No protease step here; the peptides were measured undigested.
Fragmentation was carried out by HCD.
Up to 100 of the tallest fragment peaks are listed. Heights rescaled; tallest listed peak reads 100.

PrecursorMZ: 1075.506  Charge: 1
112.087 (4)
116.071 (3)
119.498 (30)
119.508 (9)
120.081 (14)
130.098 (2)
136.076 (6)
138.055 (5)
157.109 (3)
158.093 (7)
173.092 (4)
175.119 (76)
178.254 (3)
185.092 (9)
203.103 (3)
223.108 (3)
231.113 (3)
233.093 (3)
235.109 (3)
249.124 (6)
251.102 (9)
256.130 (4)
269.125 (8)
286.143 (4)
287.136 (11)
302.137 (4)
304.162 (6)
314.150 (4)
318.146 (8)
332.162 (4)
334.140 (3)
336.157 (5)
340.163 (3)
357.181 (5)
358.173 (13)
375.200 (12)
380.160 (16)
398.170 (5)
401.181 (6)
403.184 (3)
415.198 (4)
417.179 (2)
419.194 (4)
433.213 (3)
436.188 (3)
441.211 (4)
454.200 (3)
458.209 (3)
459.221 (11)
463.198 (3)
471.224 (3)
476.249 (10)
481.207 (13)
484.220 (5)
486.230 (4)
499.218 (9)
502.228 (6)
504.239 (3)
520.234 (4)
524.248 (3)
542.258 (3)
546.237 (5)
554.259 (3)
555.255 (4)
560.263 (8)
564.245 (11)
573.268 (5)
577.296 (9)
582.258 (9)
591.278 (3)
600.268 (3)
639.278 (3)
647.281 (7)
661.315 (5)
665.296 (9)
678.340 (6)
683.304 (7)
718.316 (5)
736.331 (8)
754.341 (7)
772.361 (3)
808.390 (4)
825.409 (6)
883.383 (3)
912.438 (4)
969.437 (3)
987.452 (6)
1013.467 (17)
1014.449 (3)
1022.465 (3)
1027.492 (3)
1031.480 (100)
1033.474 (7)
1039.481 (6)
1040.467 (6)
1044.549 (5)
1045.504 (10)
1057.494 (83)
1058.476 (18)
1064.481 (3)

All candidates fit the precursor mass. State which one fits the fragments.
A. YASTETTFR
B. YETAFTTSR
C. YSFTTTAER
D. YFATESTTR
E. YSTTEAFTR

C. How many b and y ions match? 3 for A, 2 for B, 13 for C, 2 for D and 4 for E.

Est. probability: 0.99
Peak annotations: 112.087 is R-NH3 immonium, 120.081 is F immonium, 136.076 is Y immonium, 157.109 is y1-H2O, 173.092 is TA internal, 175.119 is y1, 185.092 is TT-H2O internal, 203.103 is TT internal, 223.108 is a2, 231.113 is FT-H2O internal, 235.109 is SF internal, 249.124 is FT internal, 251.102 is b2, 302.137 is TAE internal, 304.162 is y2, 318.146 is SFT-H2O internal, 336.157 is SFT internal, 375.200 is y3, 398.170 is b3, 403.184 is TTAE internal, 459.221 is y4-NH3, 471.224 is a4, 476.249 is y4, 481.207 is b4-H2O, 499.218 is b4, 560.263 is y5-NH3, 577.296 is y5, 582.258 is b5-H2O, 600.268 is b5, 661.315 is y6-NH3, 678.340 is y6, 683.304 is b6-H2O, 754.341 is b7-H2O, 772.361 is b7, 808.390 is y7-NH3, 825.409 is y7, 883.383 is b8-H2O, 912.438 is y8, 1057.494 is parent-H2O, 1058.476 is parent-NH3